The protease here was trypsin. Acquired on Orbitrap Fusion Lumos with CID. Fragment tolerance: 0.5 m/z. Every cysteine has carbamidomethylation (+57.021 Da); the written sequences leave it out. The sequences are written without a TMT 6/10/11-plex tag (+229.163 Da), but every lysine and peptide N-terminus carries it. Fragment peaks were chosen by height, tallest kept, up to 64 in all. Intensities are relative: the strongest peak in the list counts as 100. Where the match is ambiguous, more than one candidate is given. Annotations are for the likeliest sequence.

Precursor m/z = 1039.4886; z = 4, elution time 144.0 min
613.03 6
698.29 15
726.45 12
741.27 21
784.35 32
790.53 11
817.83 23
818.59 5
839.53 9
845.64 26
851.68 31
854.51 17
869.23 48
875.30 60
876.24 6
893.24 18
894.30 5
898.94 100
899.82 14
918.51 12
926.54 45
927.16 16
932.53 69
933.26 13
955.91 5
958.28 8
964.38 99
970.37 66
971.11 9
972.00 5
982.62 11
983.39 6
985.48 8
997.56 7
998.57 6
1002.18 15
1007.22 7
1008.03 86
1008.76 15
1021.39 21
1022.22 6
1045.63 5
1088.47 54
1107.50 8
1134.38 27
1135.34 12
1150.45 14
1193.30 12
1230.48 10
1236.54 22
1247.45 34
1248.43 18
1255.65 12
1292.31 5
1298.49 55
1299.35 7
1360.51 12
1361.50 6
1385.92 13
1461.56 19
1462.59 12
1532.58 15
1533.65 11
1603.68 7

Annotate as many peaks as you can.
726.45 -> b10^2+, 784.35 -> b17^3+, 790.53 -> b11^2+, 817.83 -> b18^3+, 851.68 -> b19^3+, 854.51 -> b12^2+, 875.30 -> b20^3+, 893.24 -> y8, 894.30 -> y8 isotope, 898.94 -> b21^3+, 918.51 -> b13^2+, 932.53 -> b22^3+, 970.37 -> b23^3+, 982.62 -> b14^2+, 1008.03 -> b24^3+, 1021.39 -> y9, 1022.22 -> y9 isotope, 1088.47 -> b26^3+, 1134.38 -> y10, 1135.34 -> y10 isotope, 1150.45 -> b28^3+, 1193.30 -> b29^3+, 1230.48 -> y11-NH3, 1236.54 -> b30^3+, 1247.45 -> y11, 1248.43 -> y11 isotope, 1298.49 -> b32^3+, 1360.51 -> y12, 1361.50 -> y12 isotope, 1461.56 -> y13, 1462.59 -> y13 isotope, 1532.58 -> y14, 1533.65 -> y14 isotope, 1603.68 -> y15

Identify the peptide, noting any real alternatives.
RAACEQLHQQQQQQQEETTAATLLLQGEEEGEED
Match probability: 0.99

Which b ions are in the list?
b10, b11, b12, b13, b14, b17, b18, b19, b20, b21, b22, b23, b24, b26, b28, b29, b30 and b32.

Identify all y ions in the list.
y8, y9, y10, y11, y12, y13, y14 and y15.

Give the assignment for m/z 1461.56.
That peak, m/z 1461.56, is y13: the last 13 residues (TLLLQGEEEGEED), charge 1+.